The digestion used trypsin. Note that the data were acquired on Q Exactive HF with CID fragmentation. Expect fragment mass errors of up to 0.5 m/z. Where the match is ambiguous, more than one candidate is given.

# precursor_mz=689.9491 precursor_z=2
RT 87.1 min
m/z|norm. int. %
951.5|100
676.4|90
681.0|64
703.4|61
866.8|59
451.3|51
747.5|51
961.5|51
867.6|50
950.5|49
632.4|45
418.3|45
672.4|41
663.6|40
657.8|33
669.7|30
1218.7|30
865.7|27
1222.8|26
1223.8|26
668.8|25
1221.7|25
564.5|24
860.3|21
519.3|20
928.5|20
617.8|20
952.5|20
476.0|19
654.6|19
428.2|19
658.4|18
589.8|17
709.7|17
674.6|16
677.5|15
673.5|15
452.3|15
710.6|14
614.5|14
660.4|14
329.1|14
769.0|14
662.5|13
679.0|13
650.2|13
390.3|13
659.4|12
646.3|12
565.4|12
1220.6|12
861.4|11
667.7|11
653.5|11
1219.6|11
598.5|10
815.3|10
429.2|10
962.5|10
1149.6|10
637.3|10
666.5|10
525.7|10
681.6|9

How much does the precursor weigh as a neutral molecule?
With 1.00728 as the proton mass, (m/z − 1.00728) × 2 = 1377.884 Da.

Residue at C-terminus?
K = lysine.

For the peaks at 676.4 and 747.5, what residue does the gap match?
The two peaks differ by 71.1; this matches alanine (A), residue mass 71.0.

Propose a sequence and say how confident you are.
(+304.21)-ITIAPQK(+304.21) (almost certain, 98%)

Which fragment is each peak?
390.3: a1, 418.3: b1, 451.3: y1, 452.3: y1 M+1, 519.3: b2, 632.4: b3, 658.4: y3-H2O, 676.4: y3, 677.5: y3 M+1, 681.0: parent-H2O 2+, 703.4: b4, 747.5: y4, 928.5: b6, 961.5: y6, 962.5: y6 M+1